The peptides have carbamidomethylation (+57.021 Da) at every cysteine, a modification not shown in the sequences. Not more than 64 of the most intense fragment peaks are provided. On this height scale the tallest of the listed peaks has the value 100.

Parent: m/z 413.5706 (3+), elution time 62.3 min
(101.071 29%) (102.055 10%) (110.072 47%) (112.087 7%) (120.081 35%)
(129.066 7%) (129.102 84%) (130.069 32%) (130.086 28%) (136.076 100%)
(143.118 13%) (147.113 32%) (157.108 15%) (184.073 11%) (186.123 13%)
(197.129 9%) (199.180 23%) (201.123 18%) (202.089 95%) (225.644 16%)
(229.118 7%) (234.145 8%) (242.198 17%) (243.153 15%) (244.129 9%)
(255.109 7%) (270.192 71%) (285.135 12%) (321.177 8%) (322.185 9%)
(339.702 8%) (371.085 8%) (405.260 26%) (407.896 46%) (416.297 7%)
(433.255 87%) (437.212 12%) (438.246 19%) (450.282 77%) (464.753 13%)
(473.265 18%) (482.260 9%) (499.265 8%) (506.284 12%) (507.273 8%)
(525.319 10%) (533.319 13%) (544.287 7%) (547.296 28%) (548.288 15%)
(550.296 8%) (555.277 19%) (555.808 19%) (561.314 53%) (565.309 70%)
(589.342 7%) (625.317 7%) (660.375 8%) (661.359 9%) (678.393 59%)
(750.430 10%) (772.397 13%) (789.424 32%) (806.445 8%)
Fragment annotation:
ion	m/z
y1 +K	147.113
y3 +RF	450.282
y3^2+	225.644
y4 +D	565.309
y5 +L	678.393
y5^2+	339.702
y6 +Q	806.445
b2 +RL	270.192
b3 +Y	433.255
b4 +Q	561.314
b6 +LD	789.424
b7^2+ +R	473.265
y1-18	129.102
y1-17	130.086
y4-18	547.296
b4-17	544.287
b6-17	772.397
b7-17^2+	464.753
a2	242.198
a3	405.260
a4	533.319
parent-17^3+	407.896
LD-28 internal	201.123
LD internal	229.118
imm Q	101.071
imm R-17	112.087
imm F	120.081
imm Y	136.076
Hits:
  RLYQLDRFK, probability 0.99
Theoretical neutral mass: 1237.6931 Da
Intensity explained: 65%
Precursor neutral mass: 1237.690 Da

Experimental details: This sample is of Homo sapiens origin. Recorded for this sample: material: brain; extract: sarkosyl-insoluble fraction; clinical group: Parkinson's disease; method: label-free LC-MS/MS, Q Exactive Plus. The protease here was trypsin. How were the ions fragmented? By HCD.